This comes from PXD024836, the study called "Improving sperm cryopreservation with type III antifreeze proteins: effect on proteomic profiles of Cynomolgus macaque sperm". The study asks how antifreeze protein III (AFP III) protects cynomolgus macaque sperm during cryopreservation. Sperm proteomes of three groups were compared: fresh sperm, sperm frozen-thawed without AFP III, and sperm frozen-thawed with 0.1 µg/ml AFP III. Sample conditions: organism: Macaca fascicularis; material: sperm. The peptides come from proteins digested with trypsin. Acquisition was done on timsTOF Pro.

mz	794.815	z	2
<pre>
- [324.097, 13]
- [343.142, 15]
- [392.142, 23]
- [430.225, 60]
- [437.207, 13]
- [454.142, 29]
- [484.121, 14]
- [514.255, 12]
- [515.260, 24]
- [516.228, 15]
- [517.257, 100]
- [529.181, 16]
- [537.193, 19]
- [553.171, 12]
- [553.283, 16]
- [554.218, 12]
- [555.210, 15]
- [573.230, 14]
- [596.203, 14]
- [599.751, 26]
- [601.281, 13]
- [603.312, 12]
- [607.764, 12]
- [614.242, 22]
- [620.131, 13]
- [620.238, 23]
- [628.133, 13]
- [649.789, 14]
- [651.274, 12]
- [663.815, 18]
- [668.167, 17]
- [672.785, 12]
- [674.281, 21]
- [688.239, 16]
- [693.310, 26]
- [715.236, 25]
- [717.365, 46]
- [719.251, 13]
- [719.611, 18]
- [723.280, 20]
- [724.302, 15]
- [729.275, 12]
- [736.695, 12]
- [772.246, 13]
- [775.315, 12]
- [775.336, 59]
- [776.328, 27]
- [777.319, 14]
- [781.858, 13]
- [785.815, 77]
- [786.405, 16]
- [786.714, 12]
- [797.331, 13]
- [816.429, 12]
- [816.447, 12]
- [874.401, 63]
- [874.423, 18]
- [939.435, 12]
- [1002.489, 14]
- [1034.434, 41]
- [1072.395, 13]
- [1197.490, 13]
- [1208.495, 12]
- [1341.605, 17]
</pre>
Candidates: {"EDFYC[Carbamidomethyl]VTC[Carbamidomethyl]HETK": "confident"}
Chemical formula: C67H97N17O24S2
Calculated monoisotopic mass: 1587.6334 Da
Share of listed intensity explained: 28%
Cleavages seen: 7 of 11
Measured neutral mass: 1587.615 Da
Assignments: 392.142 (b3+); 514.255 (y4+); 537.193 (b4-H2O+); 555.210 (b4+); 672.785 (y10++); 674.281 (y5+); 715.236 (b5+); 775.336 (y6+); 785.815 (precursor-H2O++); 874.401 (y7+); 1034.434 (y8+); 1197.490 (y9+)